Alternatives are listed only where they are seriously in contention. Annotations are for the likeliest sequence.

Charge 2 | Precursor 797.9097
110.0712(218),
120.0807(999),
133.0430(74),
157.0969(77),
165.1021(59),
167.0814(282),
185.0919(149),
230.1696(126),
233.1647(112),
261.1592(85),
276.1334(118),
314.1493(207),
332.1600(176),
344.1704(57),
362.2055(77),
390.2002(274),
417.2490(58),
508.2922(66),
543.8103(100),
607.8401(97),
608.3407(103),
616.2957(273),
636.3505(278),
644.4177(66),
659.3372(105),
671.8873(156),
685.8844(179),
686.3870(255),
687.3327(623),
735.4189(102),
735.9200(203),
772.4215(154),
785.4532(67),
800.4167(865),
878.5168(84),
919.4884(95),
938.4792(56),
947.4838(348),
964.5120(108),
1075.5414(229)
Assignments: 390.2002 b1 +[TMT6plex]-C[Carbamidomethyl], 616.2957 b3 +PE, 687.3327 b4 +A, 800.4167 b5 +L, 947.4838 b6 +F, 1075.5414 b7 +Q, 362.2055 a1, 659.3372 a4, 772.4215 a5, 919.4884 a6, 157.0969 int PS-CO, 167.0814 int PS-H2O, 185.0919 int PS, 233.1647 int LF-CO, 261.1592 int LF, 276.1334 int FQ, 314.1493 int PSF-H2O, 332.1600 int PSF, 120.0807 imm. F, 133.0430 imm. C(cam), 230.1696 cleaved tag
Best candidate: [TMT6plex]-C[Carbamidomethyl]PEALFQPSFLG (0.99)
Molecular formula: C71[13C]4H112N15[15N]O20S | Intensity explained: 70% | Observed mass: 1593.805 Da | Residues the ladder does not order: P2-E3, P8-G12

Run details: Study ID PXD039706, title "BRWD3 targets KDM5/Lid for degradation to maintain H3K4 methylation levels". Taxon: Drosophila melanogaster. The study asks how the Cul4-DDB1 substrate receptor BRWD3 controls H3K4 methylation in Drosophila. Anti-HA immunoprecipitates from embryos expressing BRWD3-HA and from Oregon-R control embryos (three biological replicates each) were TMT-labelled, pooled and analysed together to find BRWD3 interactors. Proteins were proteolysed with trypsin. The measurements used Orbitrap Fusion as the mass spectrometer and HCD for fragmentation.